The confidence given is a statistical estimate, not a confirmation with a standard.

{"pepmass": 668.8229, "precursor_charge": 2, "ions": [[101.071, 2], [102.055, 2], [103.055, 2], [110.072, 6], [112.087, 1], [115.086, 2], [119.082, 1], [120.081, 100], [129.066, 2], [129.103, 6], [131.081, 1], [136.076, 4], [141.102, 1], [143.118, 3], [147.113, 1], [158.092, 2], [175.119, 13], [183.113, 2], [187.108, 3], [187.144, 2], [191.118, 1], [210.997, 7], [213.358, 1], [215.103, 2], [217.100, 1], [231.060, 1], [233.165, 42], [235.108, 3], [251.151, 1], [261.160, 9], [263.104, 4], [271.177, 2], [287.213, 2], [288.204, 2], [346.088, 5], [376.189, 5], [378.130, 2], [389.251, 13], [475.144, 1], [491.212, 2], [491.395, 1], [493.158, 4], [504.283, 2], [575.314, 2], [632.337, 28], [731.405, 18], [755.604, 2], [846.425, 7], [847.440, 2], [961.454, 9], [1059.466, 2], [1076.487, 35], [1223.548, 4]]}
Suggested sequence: LFDDDVGADTIR (0.99)
Mods: none
Theoretical neutral mass: 1335.6307 Da
Error: +0.4 ppm
Bonds covered: 11 of 11
Protein's organism: Cupriavidus necator
Measured neutral mass: 1335.631 Da
Order not shown by the fragments: none
Fragment assignments:
int(GA-CO): 101.071
imm. R-NH3: 112.087
imm. F: 120.081
int(GA): 129.066
y1-NH3: 158.092
y1: 175.119
int(DV-CO): 187.108
int(DV): 215.103
int(DD): 231.060
a2: 233.165
int(FD-CO): 235.108
b2: 261.160
int(FD): 263.104
y2-NH3: 271.177
y2: 288.204
int(DDD): 346.088
b3: 376.189
int(FDD): 378.130
y3: 389.251
b4: 491.212
int(FDDD): 493.158
y4: 504.283
y5: 575.314
y6: 632.337
y7: 731.405
y8: 846.425
y9: 961.454
y10-NH3: 1059.466
y10: 1076.487
y11: 1223.548

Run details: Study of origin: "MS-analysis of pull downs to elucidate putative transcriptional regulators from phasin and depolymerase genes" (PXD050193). Biological source: Cupriavidus necator H16. Experimental condition: strain: Re2058/pCB113 (derived from H16); material: promoter pull-down eluate from crude protein extract; medium: mineral salts medium with canola oil and urea; treatment: promoter DNA pull-down. Proteins were cut into peptides with trypsin. The measurements were made on Q Exactive HF. The software merged each recognised isotope cluster into one peak at charge 1.